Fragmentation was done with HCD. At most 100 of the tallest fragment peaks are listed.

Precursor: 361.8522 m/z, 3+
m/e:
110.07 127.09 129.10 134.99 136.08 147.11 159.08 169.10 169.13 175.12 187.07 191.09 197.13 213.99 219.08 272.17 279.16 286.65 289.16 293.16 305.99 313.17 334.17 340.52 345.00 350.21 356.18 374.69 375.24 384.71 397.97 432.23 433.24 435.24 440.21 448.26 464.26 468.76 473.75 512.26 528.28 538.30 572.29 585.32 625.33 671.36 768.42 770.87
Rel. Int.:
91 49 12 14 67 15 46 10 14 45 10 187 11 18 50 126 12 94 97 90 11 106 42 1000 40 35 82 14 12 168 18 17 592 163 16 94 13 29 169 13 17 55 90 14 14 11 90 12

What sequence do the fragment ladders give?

Precursor m/z 361.8522, charge 3+, neutral mass 1082.535 Da.

Take water plus a proton (19.018) as the start and read the y series from the C-terminus:
y1 175.12: +156.10 = R
y2 272.17: +97.05 = P
y3 435.24: +163.07 = Y
y4 572.29: +137.05 = H
y5 671.36: +99.07 = V
y6 768.42: +97.06 = P
From the end of the y ladder to the whole peptide (MH+): 315.12 = a gap that fits E + W (order open)

b ladder (N-terminus first), start = proton (1.007):
b2 219.08: +218.07 = a gap that fits A + M(+15.99), or M + S (order open)
b ion 512.26: +293.18 = a gap that fits H + R (order open)

Across the two ladders, b 219.08 to the complement of y 768.42: 97.05 = P

Result: [218.07]PPVHYPR, incomplete where a mass is shown.

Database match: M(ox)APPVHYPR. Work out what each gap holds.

The gap of 218.07 is M(ox)A, calculated 218.073.
Whole peptide: calculated 1082.533 Da, measured 1082.535.

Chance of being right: 99%
Fragment matches: 110.07 = imm H, 136.08 = imm Y, 169.10 = int(AP), 169.13 = int(PV-CO), 175.12 = y1, 191.09 = a2, 197.13 = int(PV), 219.08 = b2, 272.17 = y2, 286.65 = y4(2+), 289.16 = y7(3+), 340.52 = parent-CH4SO(3+), 356.18 = parent-NH3(3+), 384.71 = y6(2+), 433.24 = y7(2+), 435.24 = y3, 448.26 = b5-CH4SO, 468.76 = y8(2+), 512.26 = b5, 572.29 = y4, 585.32 = b6-CH4SO, 671.36 = y5, 768.42 = y6